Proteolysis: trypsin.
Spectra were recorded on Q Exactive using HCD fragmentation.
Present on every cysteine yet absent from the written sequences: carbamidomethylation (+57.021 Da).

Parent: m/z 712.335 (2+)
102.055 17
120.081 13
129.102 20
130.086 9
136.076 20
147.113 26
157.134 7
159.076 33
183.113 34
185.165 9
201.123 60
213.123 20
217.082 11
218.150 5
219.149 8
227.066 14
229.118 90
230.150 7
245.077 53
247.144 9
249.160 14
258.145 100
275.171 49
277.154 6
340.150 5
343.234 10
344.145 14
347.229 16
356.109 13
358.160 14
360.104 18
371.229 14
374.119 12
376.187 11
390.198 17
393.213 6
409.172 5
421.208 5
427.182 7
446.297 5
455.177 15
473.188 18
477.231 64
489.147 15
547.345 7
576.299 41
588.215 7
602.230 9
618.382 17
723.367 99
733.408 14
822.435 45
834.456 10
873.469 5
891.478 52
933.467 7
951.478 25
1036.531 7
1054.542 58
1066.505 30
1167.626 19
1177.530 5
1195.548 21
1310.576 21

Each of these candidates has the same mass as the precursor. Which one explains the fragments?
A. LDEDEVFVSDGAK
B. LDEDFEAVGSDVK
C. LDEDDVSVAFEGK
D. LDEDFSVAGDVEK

Choice A (LDEDEVFVSDGAK).

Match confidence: 99%
Marked peaks: 102.055 is imm. E, 120.081 is imm. F, 129.102 is y1-H2O, 130.086 is y1-NH3, 147.113 is y1, 201.123 is a2, 217.082 is internal-DE-CO, 218.150 is y2, 219.149 is internal-VF-CO, 227.066 is internal-DE-H2O, 229.118 is b2, 245.077 is internal-DE, 247.144 is internal-VF, 258.145 is y3-NH3, 275.171 is y3, 340.150 is b3-H2O, 344.145 is internal-DEV, 356.109 is internal-EDE-H2O, 358.160 is b3, 360.104 is internal-DED, 374.119 is internal-EDE, 376.187 is internal-EVF, 390.198 is y4, 455.177 is b4-H2O, 473.188 is b4, 477.231 is y5, 489.147 is internal-DEDE, 576.299 is y6, 602.230 is b5, 723.367 is y7, 822.435 is y8, 933.467 is y9-H2O, 951.478 is y9, 1066.505 is y10, 1177.530 is y11-H2O, 1195.548 is y11, 1310.576 is y12